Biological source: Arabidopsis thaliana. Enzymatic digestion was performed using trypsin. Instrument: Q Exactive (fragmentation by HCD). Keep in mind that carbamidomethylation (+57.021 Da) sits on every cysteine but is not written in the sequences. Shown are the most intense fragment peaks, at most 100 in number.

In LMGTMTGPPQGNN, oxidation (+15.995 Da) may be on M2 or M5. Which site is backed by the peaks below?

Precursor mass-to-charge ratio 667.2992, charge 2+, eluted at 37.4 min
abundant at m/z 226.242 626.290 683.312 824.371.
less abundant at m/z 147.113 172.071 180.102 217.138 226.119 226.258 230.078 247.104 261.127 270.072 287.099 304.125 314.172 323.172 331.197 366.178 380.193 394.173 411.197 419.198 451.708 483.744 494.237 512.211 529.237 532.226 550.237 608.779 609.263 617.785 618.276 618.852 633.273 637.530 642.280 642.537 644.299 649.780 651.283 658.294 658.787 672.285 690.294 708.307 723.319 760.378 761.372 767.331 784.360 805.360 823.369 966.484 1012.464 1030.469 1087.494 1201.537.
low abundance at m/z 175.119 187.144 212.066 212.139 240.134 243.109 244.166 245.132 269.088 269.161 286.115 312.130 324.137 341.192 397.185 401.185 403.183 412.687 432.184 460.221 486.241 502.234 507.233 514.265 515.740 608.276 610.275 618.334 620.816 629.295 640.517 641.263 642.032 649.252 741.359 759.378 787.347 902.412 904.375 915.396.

Assigned site M2: LM(ox)GTMTGPPQGNN. The evidence from b2 at 261.127, b4 at 419.198 and y9 at 915.396 fits M2 and not M5.

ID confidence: 0.99
Annotation: 247.104 = y2; 304.125 = y3; 432.184 = y4; 529.237 = y5; 626.290 = y6; 683.312 = y7; 784.360 = y8; 915.396 = y9; 261.127 = b2; 419.198 = b4; 550.237 = b5; 651.283 = b6; 708.307 = b7; 805.360 = b8; 902.412 = b9; 1030.469 = b10; 1087.494 = b11; 1201.537 = b12; 230.078 = y2-NH3; 286.115 = y3-H2O; 287.099 = y3-NH3; 512.211 = y5-NH3; 609.263 = y6-NH3; 767.331 = y8-NH3; 401.185 = b4-H2O; 486.241 = b5-CH4SO; 532.226 = b5-H2O; 633.273 = b6-H2O; 690.294 = b7-H2O; 741.359 = b8-CH4SO; 787.347 = b8-H2O; 1012.464 = b10-H2O; 658.294 = precursor-H2O++; 658.787 = precursor-NH3++; 172.071 = int. GN; 226.119 = int. PQ; 323.172 = int. PPQ; 380.193 = int. GPPQ; 397.185 = int. PQGN; 494.237 = int. PPQGN